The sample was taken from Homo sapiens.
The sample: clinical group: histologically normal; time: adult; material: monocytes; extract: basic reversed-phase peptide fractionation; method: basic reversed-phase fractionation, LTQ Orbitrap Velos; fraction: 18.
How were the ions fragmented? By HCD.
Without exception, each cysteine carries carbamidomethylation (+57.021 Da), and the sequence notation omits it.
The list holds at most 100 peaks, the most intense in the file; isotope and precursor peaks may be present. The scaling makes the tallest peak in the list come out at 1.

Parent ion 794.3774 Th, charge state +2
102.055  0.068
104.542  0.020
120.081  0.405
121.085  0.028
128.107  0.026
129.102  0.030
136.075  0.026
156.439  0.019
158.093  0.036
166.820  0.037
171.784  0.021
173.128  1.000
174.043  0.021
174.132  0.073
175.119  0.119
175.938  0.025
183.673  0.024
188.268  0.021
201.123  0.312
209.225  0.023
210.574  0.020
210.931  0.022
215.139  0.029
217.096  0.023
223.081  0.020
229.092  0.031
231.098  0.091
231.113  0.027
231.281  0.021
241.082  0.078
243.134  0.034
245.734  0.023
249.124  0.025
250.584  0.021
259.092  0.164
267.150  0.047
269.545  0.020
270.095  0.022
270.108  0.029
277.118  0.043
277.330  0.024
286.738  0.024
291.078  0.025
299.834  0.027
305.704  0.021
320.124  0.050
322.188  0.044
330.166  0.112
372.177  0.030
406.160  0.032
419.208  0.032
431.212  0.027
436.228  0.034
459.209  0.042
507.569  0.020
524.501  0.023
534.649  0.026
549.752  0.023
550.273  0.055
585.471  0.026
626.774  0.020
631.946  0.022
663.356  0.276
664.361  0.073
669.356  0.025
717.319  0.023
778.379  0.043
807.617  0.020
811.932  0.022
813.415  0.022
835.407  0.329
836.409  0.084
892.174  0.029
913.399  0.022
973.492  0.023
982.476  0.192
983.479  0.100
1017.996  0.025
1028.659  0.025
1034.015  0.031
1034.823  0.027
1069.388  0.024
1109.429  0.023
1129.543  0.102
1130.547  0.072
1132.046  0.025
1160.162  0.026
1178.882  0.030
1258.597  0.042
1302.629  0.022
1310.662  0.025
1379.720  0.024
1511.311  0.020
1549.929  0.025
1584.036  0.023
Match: SIEEFFGDLNNFR, probability 99%
Modifications: none
Elemental formula: C72H102N18O23
Theoretical neutral mass: 1586.7365 Da
Error: +2.3 ppm
Share of listed intensity explained: 74%
Backbone bonds with an ion: 11 of 12
Neutral mass: 1586.740 Da
Annotated peaks:
175.119	y1
322.188	y2
436.228	y3
550.273	y4
663.356	y5
778.379	y6
835.407	y7
982.476	y8
1129.543	y9
201.123	b2
330.166	b3
459.209	b4
158.093	y1-NH3
419.208	y3-NH3
173.128	a2
431.212	a4
215.139	int(IE-CO)
229.092	int(NN)
231.098	int(EE-CO)
241.082	int(EE-H2O)
243.134	int(IE)
249.124	int(EF-CO)
259.092	int(EE)
277.118	int(EF)
320.124	int(FGD)
372.177	int(IEE)
406.160	int(EEF)
102.055	imm E
120.081	imm F
121.085	imm F isotope
174.132	a2 isotope
664.361	y5 isotope
836.409	y7 isotope
983.479	y8 isotope
1130.547	y9 isotope